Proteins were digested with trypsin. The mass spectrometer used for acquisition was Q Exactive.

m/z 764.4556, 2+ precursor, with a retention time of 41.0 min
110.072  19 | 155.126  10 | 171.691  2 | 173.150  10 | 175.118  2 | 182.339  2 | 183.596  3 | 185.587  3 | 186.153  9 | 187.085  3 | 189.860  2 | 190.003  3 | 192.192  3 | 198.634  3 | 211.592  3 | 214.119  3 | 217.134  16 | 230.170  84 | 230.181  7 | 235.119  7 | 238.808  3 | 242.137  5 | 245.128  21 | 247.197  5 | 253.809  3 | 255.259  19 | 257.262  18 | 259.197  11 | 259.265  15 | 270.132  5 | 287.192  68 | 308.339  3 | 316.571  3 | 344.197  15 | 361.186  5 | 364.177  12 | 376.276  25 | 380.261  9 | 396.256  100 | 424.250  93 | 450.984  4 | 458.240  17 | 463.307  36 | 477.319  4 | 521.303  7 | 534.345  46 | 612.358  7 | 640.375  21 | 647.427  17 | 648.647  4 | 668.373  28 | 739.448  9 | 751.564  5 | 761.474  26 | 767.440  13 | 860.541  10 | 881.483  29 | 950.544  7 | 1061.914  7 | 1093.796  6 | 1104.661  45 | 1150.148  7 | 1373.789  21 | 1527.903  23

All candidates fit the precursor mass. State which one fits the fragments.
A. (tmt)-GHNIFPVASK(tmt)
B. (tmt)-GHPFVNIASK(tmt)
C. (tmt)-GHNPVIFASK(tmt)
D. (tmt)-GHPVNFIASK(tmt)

B
Matched fragment ions of the b and y series: 6 for A, 13 for B, 6 for C and 9 for D.

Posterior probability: 99%
Assigned peaks: 110.072 (imm. H), 214.119 (int VN), 217.134 (int PF-CO), 230.170 (intact tag), 235.119 (int HP), 245.128 (int PF), 259.197 (a_1), 287.192 (b_1), 344.197 (int PFV), 361.186 (int FVN), 376.276 (y_1), 396.256 (a_2), 424.250 (b_2), 458.240 (int PFVN), 463.307 (y_2), 521.303 (b_3), 534.345 (y_3), 612.358 (y_9-H2O^2), 640.375 (a_4), 647.427 (y_4), 668.373 (b_4), 739.448 (a_5), 761.474 (y_5), 767.440 (b_5), 860.541 (y_6), 881.483 (b_6), 1104.661 (y_8), 1527.903 (precursor)